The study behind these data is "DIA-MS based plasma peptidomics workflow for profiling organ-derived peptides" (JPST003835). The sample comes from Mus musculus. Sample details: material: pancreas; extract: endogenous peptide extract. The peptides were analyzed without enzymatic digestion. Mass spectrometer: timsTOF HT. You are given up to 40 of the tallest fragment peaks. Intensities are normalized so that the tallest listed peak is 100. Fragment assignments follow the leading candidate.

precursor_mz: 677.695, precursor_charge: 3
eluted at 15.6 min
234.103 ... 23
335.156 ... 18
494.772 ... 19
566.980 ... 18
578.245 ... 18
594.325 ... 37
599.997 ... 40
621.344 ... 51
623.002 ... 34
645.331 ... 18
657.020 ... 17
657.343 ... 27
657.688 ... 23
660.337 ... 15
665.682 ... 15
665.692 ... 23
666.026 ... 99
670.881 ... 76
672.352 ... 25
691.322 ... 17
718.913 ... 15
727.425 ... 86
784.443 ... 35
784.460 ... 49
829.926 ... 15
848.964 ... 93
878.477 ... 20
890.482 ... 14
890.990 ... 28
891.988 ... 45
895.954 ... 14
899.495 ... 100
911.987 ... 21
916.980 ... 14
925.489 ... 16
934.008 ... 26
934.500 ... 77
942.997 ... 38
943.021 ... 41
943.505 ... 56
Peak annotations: y(3) at 335.156, y(5) at 578.245, b(11)++ at 621.344, b(12)++ at 670.881, y(6) at 691.322, b(13)-NH3++ at 718.913, b(13)++ at 727.425, b(14)++ at 784.443, b(15)++ at 848.964, b(16)-H2O++ at 890.482, b(16)-NH3++ at 890.990, b(16)++ at 899.495, b(17)-H2O++ at 934.008, b(17)-NH3++ at 934.500, b(17)++ at 942.997, b(17)++ iso1 at 943.505
Proposed peptide: LIKTVETRDGQVINETSQ - 90%
PTMs: none
Chemical formula: C85H147N25O32
Theoretical neutral mass: 2030.0644 Da
Backbone bonds with an ion: 7 of 17
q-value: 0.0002